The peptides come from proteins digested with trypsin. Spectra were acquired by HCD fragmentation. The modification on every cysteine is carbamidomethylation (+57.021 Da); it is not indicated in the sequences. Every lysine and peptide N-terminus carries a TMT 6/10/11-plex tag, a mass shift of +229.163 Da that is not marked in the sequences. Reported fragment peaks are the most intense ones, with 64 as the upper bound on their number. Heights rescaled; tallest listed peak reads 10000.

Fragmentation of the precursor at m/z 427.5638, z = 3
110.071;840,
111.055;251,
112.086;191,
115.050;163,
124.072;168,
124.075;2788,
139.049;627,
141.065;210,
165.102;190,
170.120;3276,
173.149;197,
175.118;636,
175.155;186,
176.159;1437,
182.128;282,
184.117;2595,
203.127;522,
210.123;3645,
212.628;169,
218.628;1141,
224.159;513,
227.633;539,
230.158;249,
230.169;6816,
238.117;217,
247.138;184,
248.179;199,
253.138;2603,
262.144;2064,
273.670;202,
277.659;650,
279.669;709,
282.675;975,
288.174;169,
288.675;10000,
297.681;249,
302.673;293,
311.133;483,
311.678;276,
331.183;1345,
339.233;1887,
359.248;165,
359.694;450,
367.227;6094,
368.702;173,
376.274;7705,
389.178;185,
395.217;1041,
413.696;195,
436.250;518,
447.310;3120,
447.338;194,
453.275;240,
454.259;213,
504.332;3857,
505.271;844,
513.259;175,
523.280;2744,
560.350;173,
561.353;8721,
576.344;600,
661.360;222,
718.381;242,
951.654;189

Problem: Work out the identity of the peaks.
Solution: 110.07 immonium H, 115.05 int. GG, 184.12 b1++, 218.63 b2-H2O++, 224.16 y2++, 227.63 b2++, 230.17 whole tag, 262.14 b3-H3PO4++, 311.13 b3++, 311.68 b4-H3PO4++, 339.23 a1+, 359.25 y1-NH3+, 367.23 b1+, 368.70 b6-H3PO4++, 376.27 y1+, 389.18 b5++, 436.25 b2-H2O+, 447.31 y2+, 454.26 b2+, 504.33 y3+, 523.28 b3-H3PO4+, 561.35 y4+

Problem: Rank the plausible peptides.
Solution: HSS(ph)VGGAK 95%; or HS(ph)SVGGAK 5%
Too few site-determining ions to place the modification firmly.

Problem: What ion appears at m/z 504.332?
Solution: The identity of the m/z 504.332 peak is y3+: the last 3 residues (GAK), charge 1+.